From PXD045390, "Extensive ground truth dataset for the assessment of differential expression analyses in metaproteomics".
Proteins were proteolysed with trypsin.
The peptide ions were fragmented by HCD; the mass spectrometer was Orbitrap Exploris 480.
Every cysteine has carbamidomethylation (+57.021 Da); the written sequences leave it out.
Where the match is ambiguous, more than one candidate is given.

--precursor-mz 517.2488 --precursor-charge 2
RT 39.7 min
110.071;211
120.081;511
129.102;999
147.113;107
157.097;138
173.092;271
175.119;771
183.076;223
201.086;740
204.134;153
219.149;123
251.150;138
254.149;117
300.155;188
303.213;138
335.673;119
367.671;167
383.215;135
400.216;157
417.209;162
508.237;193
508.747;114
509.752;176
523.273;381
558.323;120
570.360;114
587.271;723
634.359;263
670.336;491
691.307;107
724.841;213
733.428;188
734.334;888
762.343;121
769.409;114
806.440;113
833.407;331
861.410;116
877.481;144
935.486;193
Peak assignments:
| m/z | ion |
|---|---|
| 175.119 | y1 |
| 383.215 | y3 |
| 587.271 | y5 |
| 734.334 | y6 |
| 367.671 | y6++ |
| 833.407 | y7 |
| 417.209 | y7++ |
| 201.086 | b2 |
| 300.155 | b3 |
| 523.273 | y5-CH4SO |
| 670.336 | y6-CH4SO |
| 335.673 | y6-CH4SO++ |
| 769.409 | y7-CH4SO |
| 183.076 | b2-H2O |
| 173.092 | a2 |
| 508.237 | parent-H2O++ |
| 110.071 | imm. H |
| 120.081 | imm. F |
Proposed sequence: EAVFGM[Oxidation]AHR - 99%
Modified residues: oxidation on M6
Molecular formula: C44H68N14O13S
Calculated mass: 1032.4811 Da
Backbone bonds with an ion: 5 of 8
Observed mass: 1032.483 Da
Order not fixed by the main ion series: E1-A2, G5-M6, A7-H8